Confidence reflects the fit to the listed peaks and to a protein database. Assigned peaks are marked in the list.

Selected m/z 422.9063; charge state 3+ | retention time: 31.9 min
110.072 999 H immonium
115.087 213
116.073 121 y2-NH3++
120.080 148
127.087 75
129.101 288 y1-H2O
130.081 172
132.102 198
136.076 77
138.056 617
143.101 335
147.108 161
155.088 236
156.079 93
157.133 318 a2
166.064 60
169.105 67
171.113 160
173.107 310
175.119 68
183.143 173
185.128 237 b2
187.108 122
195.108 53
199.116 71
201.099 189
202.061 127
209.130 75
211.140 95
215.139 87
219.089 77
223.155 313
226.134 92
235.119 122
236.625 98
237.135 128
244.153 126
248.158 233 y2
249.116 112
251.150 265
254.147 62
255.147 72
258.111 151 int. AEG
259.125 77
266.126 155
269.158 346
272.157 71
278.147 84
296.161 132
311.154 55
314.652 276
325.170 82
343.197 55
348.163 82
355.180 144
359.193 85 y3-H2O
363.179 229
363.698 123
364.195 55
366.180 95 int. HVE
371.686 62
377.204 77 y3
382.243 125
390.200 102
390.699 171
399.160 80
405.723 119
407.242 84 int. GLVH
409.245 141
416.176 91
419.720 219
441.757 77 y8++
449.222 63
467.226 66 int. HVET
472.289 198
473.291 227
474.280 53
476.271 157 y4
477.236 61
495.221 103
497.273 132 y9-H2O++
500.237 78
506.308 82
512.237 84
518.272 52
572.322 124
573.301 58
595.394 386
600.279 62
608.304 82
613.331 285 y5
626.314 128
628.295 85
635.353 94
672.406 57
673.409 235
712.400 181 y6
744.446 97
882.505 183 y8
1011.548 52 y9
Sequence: IAAEGLVHVETK [near certain, 99%]
PTMs: none; Molecular formula: C56H95N15O18; Intensity explained: 26%; Cleavages seen: 8 of 11; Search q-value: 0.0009; Protein: Elongation factor Ts (tsf, P64054); Protein positions: 56-67; Precursor neutral mass: 1265.697 Da; Order not fixed by the main ion series: I1-A2, G5-L6, T11-K12

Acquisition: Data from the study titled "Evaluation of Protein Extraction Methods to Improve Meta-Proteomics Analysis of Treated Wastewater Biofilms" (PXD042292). Lysis at 99 °C in method-specific buffer, TCA precipitation, acetone washes, urea resuspension, FASP trypsin digestion, C18 desalting; nanoLC on PepMap C18 (98 min gradient), Q Exactive HF, DDA top-20 HCD. The digest was prepared with trypsin. Acquisition was done on Q Exactive HF.